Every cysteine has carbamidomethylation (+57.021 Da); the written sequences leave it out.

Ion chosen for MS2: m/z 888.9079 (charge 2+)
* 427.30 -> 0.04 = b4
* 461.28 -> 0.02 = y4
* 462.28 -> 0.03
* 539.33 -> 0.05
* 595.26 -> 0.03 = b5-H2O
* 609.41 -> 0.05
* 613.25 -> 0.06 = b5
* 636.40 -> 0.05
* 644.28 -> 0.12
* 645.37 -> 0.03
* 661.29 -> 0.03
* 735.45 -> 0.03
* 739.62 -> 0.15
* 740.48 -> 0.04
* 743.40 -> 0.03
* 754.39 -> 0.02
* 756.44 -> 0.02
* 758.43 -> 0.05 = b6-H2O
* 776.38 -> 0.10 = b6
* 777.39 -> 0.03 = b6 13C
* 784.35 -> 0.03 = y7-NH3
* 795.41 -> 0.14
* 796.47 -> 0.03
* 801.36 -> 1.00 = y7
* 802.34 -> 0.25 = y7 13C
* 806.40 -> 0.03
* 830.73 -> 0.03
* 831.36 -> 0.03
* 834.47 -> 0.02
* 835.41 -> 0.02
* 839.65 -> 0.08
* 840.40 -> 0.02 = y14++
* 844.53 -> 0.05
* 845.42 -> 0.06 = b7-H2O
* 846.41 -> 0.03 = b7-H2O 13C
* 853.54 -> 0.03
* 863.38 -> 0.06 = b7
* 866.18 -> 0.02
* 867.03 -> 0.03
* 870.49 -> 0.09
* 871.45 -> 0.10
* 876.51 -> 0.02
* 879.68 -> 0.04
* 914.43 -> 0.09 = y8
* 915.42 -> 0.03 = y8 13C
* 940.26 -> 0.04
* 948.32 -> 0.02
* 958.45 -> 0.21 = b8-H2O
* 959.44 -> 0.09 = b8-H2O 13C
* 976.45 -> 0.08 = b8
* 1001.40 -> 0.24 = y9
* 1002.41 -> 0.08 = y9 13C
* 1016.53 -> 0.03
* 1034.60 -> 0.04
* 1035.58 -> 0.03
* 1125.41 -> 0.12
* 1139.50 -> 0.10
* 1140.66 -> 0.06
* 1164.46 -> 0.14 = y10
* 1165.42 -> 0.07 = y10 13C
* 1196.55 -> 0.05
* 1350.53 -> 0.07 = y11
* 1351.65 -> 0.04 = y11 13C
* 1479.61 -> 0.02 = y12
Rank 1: PTVEWYSIPNENGDR - 0.90
PTMs: none
Matched intensity: 61%
Cleavages seen: 8 of 14
Order taken from the database: T2-V3, P9-E11, N12-R15

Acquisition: Species: Magallana gigas. Peptides were generated by digestion with trypsin. Fragmentation was done with CID. MS2 resolution: low (0.5 m/z tolerance).